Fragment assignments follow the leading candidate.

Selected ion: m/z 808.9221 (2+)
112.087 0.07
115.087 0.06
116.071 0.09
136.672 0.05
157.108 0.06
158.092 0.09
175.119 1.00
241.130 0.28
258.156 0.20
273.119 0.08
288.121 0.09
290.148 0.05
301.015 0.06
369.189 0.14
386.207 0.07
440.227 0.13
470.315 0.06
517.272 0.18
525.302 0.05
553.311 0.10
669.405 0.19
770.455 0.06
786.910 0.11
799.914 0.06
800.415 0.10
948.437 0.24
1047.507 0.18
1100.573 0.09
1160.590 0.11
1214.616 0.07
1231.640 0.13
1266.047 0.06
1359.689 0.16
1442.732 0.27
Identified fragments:
ion	m/z
y(1) +R	175.119
y(2) +D	290.148
y(4) +NL	517.272
y(8)	948.437
y(9) +V	1047.507
y(10) +L	1160.590
y(11) +A	1231.640
y(12) +Q	1359.689
b(2) +TR	258.156
b(6)	669.405
b(7) +T	770.455
b(10) +SNE	1100.573
b(11) +N	1214.616
b(13) +LD	1442.732
y(1)-H2O	157.108
y(1)-NH3	158.092
y(2)-NH3	273.119
b(2)-NH3	241.130
b(3)-NH3	369.189
b(4)-NH3	440.227
b(5)-NH3	553.311
precursor-H2O^2+	799.914
precursor-NH3^2+	800.415
immonium R-NH3	112.087
Sequence: TRQALVTSNENLDR
Chance of being right: 0.99
Elemental formula: C65H113N23O25 | Error: +1.1 ppm | Bonds covered: 10 of 13 | Protein match: OmpA-like domain-containing protein (NITMOv2_2507, A0A0K2GD97) | Residues: 78-91 | Protein's organism: Nitrospira moscoviensis | Measured neutral mass: 1615.830 Da | Order not fixed by the main ion series: T1-R2, S8-E10

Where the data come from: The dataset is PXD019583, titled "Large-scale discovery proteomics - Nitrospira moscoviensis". The origin of the sample is Nitrospira moscoviensis. Sample conditions: strain: M-1; genome: NZ_CP011801.1; material: cells; medium: NOB mineral salts medium with nitrite; setting: membrane bioreactor, steady state; extract: membrane protein fraction (DDM solubilised). Digestion was done with trypsin. MS instrument: Q Exactive.